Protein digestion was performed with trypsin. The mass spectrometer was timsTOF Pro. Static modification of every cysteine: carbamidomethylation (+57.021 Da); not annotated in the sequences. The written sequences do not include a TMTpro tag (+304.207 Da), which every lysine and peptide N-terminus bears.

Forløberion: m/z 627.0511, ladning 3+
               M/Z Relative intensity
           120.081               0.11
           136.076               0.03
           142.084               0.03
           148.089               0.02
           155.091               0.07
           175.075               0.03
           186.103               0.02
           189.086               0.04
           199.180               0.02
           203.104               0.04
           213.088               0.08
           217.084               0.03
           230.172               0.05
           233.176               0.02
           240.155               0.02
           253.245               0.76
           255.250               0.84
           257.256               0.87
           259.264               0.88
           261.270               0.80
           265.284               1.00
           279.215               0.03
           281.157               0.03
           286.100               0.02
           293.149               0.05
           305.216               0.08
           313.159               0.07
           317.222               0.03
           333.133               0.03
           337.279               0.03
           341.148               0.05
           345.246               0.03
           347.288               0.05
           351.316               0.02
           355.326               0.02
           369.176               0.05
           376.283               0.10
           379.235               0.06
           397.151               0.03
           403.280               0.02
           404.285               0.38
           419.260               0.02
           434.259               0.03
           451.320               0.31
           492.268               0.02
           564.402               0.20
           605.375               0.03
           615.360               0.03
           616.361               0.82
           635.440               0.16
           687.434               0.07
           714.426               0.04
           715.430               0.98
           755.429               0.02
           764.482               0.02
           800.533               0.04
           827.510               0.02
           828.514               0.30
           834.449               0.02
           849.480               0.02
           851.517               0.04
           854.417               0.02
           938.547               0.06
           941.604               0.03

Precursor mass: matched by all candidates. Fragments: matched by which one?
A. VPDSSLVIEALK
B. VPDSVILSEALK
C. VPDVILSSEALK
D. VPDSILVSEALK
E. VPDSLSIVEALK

Pick C, VPDVILSSEALK.

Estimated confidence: very strong, 99%
What each peak is: {"b4": 715.430, "b3": 616.361, "b1": 404.285, "y1": 451.320, "b5": 828.514, "y2": 564.402, "y3": 635.440, "a1": 376.283, "cleaved tag": 305.216, "a4": 687.434, "y6": 938.547, "y5": 851.517, "b6": 941.604, "y4": 764.482}